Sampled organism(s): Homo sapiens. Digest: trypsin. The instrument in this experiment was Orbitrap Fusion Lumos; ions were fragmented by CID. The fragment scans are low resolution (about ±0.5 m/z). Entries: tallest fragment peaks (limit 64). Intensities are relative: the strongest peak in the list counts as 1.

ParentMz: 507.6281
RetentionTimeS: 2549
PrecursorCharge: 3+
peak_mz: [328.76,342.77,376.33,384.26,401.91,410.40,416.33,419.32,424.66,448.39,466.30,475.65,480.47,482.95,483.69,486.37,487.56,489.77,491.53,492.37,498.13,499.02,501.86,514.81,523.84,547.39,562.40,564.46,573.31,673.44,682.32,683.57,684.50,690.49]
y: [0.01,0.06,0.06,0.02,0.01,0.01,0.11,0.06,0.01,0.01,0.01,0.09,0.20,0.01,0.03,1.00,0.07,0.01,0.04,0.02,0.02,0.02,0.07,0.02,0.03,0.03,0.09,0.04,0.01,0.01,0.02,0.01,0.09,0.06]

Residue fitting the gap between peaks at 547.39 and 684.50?
Delta = 137.11; match: histidine (H) (residue mass 137.06).

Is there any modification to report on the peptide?
Yes. On the peptide: a TMT 6/10/11-plex tag on the N-terminus, oxidation on M5 and a TMT 6/10/11-plex tag on K9.

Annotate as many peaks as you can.
y1 376.33; y3 562.40; y4 690.49; y5²⁺ 419.32; b3 547.39; b4 684.50; b4²⁺ 342.77; b5²⁺ 416.33; b6²⁺ 480.47; b7²⁺ 523.84

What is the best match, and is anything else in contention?
[+229.1629]-AVFHM[+15.9949]QSVK[+229.1629]
Estimated confidence: very high

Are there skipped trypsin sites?
No, none.

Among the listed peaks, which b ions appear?
b3, b4, b5, b6 and b7.

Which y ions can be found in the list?
y1, y3, y4 and y5.